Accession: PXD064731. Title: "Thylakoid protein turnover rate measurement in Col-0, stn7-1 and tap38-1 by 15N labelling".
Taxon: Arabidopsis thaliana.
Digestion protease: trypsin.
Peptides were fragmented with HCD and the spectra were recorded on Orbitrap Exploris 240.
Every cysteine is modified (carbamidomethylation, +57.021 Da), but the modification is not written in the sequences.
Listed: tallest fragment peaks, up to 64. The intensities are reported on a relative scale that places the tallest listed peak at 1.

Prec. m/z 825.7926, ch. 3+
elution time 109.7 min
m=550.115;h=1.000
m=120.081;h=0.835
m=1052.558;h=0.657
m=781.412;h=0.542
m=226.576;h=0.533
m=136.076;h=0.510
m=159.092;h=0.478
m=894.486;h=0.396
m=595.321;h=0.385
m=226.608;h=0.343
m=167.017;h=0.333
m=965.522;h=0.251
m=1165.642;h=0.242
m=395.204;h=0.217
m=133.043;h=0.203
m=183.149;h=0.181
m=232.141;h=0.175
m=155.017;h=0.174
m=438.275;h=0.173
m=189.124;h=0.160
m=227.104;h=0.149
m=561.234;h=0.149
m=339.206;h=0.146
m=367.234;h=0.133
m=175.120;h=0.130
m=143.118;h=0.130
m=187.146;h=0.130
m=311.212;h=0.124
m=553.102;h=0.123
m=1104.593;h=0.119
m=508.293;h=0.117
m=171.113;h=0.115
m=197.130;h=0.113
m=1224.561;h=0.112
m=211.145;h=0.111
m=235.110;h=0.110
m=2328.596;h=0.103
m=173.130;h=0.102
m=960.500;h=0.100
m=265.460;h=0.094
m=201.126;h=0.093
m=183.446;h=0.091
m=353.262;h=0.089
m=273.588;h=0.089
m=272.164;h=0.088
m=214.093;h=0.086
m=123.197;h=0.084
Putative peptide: GAPIVGLTGATVCLISALWSLYGR
Chance of being right: 99%
Modifications: only the fixed ones; Elemental formula: C113H183N29O31S; Matched intensity: 52%; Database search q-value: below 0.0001; Measured neutral mass: 2474.356 Da
Marked peaks:
1052.558  y9
781.412  y6
136.076  immonium Y
159.092  immonium W
894.486  y7
595.321  y5
965.522  y8
1165.642  y10
395.204  y3
133.043  immonium C(cam)
183.149  internal-PI-28
232.141  y2
438.275  b5
339.206  b4
367.234  internal-PIVG
175.120  y1
143.118  internal-GL-28
508.293  y4
171.113  internal-GL
211.145  internal-PI
173.130  internal-TV-28
201.126  internal-TV
272.164  internal-GLT